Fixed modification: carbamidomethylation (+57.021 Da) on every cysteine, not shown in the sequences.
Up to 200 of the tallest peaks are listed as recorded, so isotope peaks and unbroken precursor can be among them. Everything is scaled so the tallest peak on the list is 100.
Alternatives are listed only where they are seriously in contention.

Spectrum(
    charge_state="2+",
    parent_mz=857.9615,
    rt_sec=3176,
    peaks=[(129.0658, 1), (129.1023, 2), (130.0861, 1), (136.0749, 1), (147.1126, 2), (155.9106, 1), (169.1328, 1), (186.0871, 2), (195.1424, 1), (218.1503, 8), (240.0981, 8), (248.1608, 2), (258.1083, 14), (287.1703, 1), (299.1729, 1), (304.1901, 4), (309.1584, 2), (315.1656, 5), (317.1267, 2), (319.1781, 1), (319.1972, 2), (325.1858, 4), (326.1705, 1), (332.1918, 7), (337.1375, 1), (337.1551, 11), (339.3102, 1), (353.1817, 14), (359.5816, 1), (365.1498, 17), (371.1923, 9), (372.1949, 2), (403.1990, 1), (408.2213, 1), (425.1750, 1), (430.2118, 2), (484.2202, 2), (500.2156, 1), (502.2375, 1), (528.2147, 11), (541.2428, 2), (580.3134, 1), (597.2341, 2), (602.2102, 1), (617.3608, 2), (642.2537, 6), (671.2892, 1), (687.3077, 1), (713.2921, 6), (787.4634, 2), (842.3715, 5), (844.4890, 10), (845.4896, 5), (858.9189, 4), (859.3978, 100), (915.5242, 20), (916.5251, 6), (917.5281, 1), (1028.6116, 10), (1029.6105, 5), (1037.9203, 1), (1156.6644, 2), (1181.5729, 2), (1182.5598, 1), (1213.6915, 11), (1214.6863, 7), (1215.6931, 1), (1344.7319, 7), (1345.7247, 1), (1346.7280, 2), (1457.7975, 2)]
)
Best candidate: EQLMGQIAGGINALATK
Chance of being right: 0.99
Mods: none
Formula: C73H127N21O24S
Calculated mass: 1713.9084 Da
Precursor error: +0.1 ppm
Matched intensity: 43%
Source protein: Large ribosomal subunit protein uL10 (rplJ, P23350)
Position in protein: 134-150
Fragment matches: 129.0658 is internal-AG | 129.1023 is y1-H2O+ | 130.0861 is y1-NH3+ | 147.1126 is y1+ | 186.0871 is internal-GQ | 240.0981 is b2-H2O+ | 248.1608 is y2+ | 258.1083 is b2+ | 299.1729 is internal-GQI | 317.1267 is internal-MGQ | 319.1972 is y3+ | 353.1817 is b3-H2O+ | 371.1923 is b3+ | 372.1949 is b3+ M+1 | 430.2118 is internal-QLMG | 484.2202 is b4-H2O+ | 502.2375 is b4+ | 541.2428 is b5-H2O+ | 617.3608 is y6+ | 687.3077 is b6+ | 787.4634 is y8+ | 844.4890 is y9+ | 845.4896 is y9+ M+1 | 915.5242 is y10+ | 916.5251 is y10+ M+1 | 917.5281 is y10+ M+2 | 1028.6116 is y11+ | 1029.6105 is y11+ M+1 | 1156.6644 is y12+ | 1213.6915 is y13+ | 1214.6863 is y13+ M+1 | 1215.6931 is y13+ M+2 | 1344.7319 is y14+ | 1345.7247 is y14+ M+1 | 1346.7280 is y14+ M+2 | 1457.7975 is y15+

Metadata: Species of origin: Synechocystis sp. PCC 6803 substr. GT-I. Recorded for this sample: strain: PCC 6803 substrain GT-I; material: cells; medium: BG-11; setting: turbidostat photobioreactor, artificial day-night light regime, 7% CO2. Digestion protease: trypsin. Recorded with HCD fragmentation (instrument: Q Exactive HF).